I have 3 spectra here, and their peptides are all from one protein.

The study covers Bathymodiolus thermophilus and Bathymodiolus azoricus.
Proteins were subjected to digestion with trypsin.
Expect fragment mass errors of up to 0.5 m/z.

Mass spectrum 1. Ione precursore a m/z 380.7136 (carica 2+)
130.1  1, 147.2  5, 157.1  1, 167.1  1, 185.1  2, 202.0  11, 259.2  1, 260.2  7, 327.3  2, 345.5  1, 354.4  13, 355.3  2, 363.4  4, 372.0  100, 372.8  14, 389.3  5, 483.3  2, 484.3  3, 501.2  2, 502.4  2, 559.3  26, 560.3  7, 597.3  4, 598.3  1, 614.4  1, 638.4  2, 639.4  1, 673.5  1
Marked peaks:
mz,ion
147.2,y1
260.2,y2
389.3,y3
502.4,y4
559.3,y5
202.0,b2
501.2,b5
614.4,b6
185.1,b2-NH3
483.3,b5-H2O
597.3,b6-NH3
372.0,parent-H2O²⁺
560.3,y5+i
598.3,b6-NH3+i
Possible peptides:
1) SNGLELK, probability 99%

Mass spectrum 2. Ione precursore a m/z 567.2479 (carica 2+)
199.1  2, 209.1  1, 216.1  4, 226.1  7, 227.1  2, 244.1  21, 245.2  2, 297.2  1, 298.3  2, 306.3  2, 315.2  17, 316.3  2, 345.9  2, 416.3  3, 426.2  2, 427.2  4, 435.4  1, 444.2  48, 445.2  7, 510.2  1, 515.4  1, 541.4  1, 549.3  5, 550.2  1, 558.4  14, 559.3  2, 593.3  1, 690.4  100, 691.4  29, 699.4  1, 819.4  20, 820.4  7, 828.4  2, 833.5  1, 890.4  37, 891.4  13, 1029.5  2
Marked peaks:
mz,ion
306.3,y2
690.4,y6
345.9,y6²⁺
819.4,y7
890.4,y8
244.1,b2
315.2,b3
444.2,b4
699.4,b7
828.4,b8
226.1,b2-H2O
297.2,b3-H2O
298.3,b3-NH3
426.2,b4-H2O
427.2,b4-NH3
216.1,a2
416.3,a4
558.4,parent-H2O²⁺
445.2,b4+i
691.4,y6+i
820.4,y7+i
891.4,y8+i
Possible peptides:
1) NEAEPSAEMR, probability 99%

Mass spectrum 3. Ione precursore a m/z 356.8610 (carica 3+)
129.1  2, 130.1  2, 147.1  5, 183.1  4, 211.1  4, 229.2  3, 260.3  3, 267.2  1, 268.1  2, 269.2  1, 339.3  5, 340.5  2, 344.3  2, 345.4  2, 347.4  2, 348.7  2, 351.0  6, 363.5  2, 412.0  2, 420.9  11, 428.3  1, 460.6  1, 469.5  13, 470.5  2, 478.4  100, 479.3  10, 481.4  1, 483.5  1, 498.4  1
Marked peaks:
mz,ion
147.1,y1
260.3,y2
363.5,y7²⁺
420.9,y8²⁺
478.4,y9²⁺
229.2,b2
469.5,y9-H2O²⁺
211.1,b2-H2O
Possible peptides:
1) LDDGGLHTLK, probability 99%

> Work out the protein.
AprB (aprB, A8JZM2, Bathymodiolus thermophilus).

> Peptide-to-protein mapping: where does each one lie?
NEAEPSAEMR (100-109), LDDGGLHTLK (123-132), SNGLELK (133-139).

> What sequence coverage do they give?
27 of its 144 residues (19%).